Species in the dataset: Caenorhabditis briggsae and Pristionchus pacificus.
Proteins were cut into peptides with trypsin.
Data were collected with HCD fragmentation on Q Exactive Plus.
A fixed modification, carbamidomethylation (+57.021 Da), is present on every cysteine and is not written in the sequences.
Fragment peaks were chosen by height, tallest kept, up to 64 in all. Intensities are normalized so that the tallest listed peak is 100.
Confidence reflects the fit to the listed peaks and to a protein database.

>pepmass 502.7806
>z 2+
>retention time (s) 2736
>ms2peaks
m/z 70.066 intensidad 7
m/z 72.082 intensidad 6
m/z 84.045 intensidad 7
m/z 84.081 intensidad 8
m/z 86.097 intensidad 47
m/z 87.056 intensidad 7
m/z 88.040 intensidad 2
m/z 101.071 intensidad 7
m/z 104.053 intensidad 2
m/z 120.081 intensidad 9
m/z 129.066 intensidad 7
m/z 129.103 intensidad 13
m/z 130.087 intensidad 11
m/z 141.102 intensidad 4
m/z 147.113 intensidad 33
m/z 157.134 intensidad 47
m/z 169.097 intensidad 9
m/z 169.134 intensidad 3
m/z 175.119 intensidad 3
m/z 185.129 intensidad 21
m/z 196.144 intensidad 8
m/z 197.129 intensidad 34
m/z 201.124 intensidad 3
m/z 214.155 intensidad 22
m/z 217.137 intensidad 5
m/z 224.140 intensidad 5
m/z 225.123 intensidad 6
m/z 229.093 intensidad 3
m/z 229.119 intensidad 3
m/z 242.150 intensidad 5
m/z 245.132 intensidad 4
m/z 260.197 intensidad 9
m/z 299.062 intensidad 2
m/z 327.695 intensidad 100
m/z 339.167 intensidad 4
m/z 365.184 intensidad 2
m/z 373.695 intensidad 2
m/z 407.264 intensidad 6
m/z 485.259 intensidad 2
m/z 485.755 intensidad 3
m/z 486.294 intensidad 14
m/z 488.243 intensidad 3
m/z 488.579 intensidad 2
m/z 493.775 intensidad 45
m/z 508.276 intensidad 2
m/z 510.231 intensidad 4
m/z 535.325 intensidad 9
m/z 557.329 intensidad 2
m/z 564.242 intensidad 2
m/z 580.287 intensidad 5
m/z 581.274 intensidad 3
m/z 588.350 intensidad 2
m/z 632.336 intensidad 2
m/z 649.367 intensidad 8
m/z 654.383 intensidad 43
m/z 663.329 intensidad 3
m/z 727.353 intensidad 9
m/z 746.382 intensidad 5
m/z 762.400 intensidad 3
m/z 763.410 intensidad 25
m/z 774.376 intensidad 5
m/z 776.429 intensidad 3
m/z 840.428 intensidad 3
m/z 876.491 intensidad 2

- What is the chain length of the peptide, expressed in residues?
  9 residues long.

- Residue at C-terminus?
  Lysine, symbol K.

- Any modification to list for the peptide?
  None to report.

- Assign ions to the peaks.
  84.05,Imm-Q-NH3
84.08,Imm-K-NH3
86.10,Imm-L/I
87.06,Imm-N
101.07,a1
120.08,Imm-F
129.07,internal GA
129.10,y1-H2O
130.09,y1-NH3
147.11,y1
214.16,a2
224.14,b2-H2O
225.12,b2-NH3
229.09,internal NN
242.15,b2
260.20,y2
339.17,b3-NH3
373.70,y7-NH3(2+)
407.26,y3
493.78,prec-H2O(2+)
510.23,b5-NH3
535.33,y5
580.29,b6-H2O
581.27,b6-NH3
632.34,y6-NH3
649.37,y6
727.35,b7-H2O
746.38,y7-NH3
763.41,y7
876.49,y8

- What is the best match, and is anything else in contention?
  QINNGAFIK (almost certain, 99%)

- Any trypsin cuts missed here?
  No, none.

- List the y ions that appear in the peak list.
  y1, y2, y3, y5, y6, y7 and y8.

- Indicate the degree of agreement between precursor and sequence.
  Theoretical m/z 502.7798; mass error +1.6 ppm.